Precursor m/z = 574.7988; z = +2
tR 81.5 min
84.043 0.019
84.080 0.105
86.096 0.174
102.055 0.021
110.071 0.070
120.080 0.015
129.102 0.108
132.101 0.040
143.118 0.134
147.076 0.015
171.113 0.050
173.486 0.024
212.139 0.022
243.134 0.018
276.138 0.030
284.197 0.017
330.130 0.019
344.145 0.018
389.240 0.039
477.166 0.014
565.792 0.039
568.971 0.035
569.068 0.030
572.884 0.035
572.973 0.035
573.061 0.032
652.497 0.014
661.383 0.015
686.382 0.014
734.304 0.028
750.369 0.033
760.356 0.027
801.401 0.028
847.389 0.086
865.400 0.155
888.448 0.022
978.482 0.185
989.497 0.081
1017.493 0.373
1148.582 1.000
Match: GIIDDVM(+15.99)KEL (confidence 0.99)
Mods: oxidation on M7
Molecular formula: C49H85N11O18S
Intensity explained: 85%
Bond coverage: 6 of 9
Organism: Homo sapiens
Neutral mass: 1147.583 Da
Order not fixed by the main ion series: G1-I2, D5-M7
Matched peaks:
84.043 0.019 "E-H2O immonium"
84.080 0.105 "K-NH3 immonium"
86.096 0.174 "L/I immonium"
102.055 0.021 "E immonium"
110.071 0.070 "?"
120.080 0.015 "?"
129.102 0.108 "?"
132.101 0.040 "y1"
143.118 0.134 "a2"
147.076 0.015 "?"
171.113 0.050 "b2"
173.486 0.024 "?"
212.139 0.022 "?"
243.134 0.018 "y2-H2O"
276.138 0.030 "int M(+15.99)K"
284.197 0.017 "b3"
330.130 0.019 "int DDV"
344.145 0.018 "int IDD"
389.240 0.039 "y3"
477.166 0.014 "int DDVM(+15.99)"
565.792 0.039 "p-H2O++"
568.971 0.035 "?"
569.068 0.030 "?"
572.884 0.035 "?"
572.973 0.035 "?"
573.061 0.032 "?"
652.497 0.014 "?"
661.383 0.015 "?"
686.382 0.014 "?"
734.304 0.028 "?"
750.369 0.033 "y6"
760.356 0.027 "b7"
801.401 0.028 "y7-CH4SO"
847.389 0.086 "y7-H2O"
865.400 0.155 "y7"
888.448 0.022 "b8"
978.482 0.185 "y8"
989.497 0.081 "a9"
1017.493 0.373 "b9"
1148.582 1.000 "p"

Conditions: This one is from Homo sapiens. Sample conditions: run type: fraction series; strain: SK-N-MC expressing HLA-A*02:01; material: cells; health: Ewing sarcoma; treatment: untreated; extract: HLA class I peptides (bb7.2 immunoprecipitation); fraction: 6. Protease digestion: not performed. Spectrometer: Orbitrap Fusion.